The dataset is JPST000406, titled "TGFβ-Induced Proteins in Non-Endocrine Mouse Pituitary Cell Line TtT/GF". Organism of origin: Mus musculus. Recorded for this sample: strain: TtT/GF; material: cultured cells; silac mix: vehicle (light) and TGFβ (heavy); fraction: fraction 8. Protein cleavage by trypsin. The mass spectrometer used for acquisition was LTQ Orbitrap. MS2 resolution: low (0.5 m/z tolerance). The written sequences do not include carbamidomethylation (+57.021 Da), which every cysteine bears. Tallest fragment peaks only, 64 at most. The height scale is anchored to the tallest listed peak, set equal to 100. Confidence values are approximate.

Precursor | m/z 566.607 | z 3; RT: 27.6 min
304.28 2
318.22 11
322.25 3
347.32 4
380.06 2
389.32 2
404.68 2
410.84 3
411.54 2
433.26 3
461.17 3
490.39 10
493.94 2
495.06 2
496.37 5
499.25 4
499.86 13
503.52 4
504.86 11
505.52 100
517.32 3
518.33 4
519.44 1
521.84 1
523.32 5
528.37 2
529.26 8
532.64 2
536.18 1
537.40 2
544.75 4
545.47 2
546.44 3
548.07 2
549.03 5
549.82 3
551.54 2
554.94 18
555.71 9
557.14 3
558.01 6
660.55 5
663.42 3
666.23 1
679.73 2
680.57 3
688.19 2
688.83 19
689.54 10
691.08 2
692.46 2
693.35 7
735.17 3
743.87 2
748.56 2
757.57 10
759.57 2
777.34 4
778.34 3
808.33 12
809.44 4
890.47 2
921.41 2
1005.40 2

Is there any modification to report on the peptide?
Yes. The peptide carries the following: a heavy SILAC label on R15.

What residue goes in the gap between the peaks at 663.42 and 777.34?
The gap amounts to 113.92; the matching residue is asparagine (N) at residue mass 114.04.

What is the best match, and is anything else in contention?
LAHGGQVNLDMEDHR(+6)
Conf.: almost certain

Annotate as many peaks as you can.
[(304.28, "b3-H2O"), (318.22, "y2"), (322.25, "b3"), (389.32, "b8++"), (433.26, "y3"), (505.52, "y13+++"), (518.33, "y8++"), (660.55, "y11++"), (663.42, "b7"), (688.83, "y12++"), (693.35, "y5"), (757.57, "y13++"), (777.34, "b8"), (778.34, "b8 13C"), (808.33, "y6"), (809.44, "y6 13C"), (890.47, "b9"), (921.41, "y7")]

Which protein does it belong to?
NSFL1 cofactor p47 (Nsfl1c, Q9CZ44), residues 225 to 239.

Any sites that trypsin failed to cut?
No site was missed.